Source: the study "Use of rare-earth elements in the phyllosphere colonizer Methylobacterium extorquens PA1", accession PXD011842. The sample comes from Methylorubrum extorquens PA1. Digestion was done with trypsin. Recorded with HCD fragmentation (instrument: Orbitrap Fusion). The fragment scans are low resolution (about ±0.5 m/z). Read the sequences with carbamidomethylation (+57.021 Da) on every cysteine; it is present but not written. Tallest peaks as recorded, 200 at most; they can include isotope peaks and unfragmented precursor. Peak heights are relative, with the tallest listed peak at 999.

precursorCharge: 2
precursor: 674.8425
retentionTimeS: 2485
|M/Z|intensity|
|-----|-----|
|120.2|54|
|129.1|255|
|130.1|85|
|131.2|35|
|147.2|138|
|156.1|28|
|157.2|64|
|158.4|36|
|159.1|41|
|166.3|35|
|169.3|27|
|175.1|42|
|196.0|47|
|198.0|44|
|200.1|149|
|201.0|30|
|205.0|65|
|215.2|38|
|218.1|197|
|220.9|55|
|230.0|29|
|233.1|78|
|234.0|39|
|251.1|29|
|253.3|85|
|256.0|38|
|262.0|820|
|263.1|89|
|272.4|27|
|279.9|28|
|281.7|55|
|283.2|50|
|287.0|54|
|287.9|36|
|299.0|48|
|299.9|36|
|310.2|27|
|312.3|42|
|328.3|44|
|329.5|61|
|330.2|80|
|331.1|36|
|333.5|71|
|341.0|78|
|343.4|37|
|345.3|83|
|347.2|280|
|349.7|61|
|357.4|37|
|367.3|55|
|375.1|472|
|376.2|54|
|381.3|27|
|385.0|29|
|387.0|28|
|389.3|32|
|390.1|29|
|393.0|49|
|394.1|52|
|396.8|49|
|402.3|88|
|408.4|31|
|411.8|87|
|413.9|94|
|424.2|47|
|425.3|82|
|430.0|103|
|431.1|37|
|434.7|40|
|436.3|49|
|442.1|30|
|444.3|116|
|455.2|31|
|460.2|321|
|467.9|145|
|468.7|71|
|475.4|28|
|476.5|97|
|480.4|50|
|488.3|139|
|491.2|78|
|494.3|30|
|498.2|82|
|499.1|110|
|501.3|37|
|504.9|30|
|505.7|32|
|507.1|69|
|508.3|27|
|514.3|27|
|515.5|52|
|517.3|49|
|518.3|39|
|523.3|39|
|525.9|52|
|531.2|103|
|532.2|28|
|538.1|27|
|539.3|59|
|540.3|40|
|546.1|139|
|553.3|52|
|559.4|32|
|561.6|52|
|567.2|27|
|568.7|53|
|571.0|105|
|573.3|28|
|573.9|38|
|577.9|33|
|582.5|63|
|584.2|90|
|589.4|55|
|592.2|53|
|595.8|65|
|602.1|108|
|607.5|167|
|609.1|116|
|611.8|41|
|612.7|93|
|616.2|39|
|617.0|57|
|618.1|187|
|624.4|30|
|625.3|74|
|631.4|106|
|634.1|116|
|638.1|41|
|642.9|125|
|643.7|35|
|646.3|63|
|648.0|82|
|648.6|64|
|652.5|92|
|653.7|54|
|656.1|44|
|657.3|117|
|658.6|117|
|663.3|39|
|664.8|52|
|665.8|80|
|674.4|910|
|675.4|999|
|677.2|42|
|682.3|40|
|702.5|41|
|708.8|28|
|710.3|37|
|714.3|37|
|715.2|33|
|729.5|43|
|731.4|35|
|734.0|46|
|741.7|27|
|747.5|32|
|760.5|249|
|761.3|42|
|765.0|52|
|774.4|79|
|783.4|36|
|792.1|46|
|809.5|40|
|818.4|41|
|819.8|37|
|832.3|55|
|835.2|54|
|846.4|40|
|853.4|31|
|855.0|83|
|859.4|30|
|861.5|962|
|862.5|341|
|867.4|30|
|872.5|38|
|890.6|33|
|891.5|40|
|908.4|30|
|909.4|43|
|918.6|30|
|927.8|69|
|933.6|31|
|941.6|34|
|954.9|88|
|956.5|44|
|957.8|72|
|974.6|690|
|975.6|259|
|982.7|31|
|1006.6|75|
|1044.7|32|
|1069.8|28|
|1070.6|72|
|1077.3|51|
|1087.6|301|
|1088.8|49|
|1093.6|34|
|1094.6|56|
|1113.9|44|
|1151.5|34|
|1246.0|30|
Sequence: GGM[+15.9949]ILTNDEALAK, 99%
Mods: oxidation on M3; Formula: C56H97N15O21S; Precursor mass error: +0.0 ppm; Explained intensity: 35%; Taxon: Methylorubrum extorquens; Stretches of unproven order: N7-D8, A10-L11
Matched peaks: 147.2 (y1 +K) | 218.1 (y2 +A) | 402.3 (y4 +AL) | 760.5 (y7 +NDE) | 861.5 (y8 +T) | 974.6 (y9 +L) | 1087.6 (y10 +I) | 618.1 (y11^2+ +M[+15.9949]) | 262.0 (b3 +GGM[+15.9949]) | 375.1 (b4 +I) | 488.3 (b5 +L) | 589.4 (b6 +T) | 818.4 (b8 +ND) | 129.1 (y1-H2O) | 200.1 (y2-H2O) | 514.3 (y5-NH3) | 347.2 (a4) | 460.2 (a5) | 665.8 (precursor-H2O^2+) | 376.2 (b4 isotope) | 761.3 (y7 isotope) | 862.5 (y8 isotope) | 975.6 (y9 isotope) | 1088.8 (y10 isotope)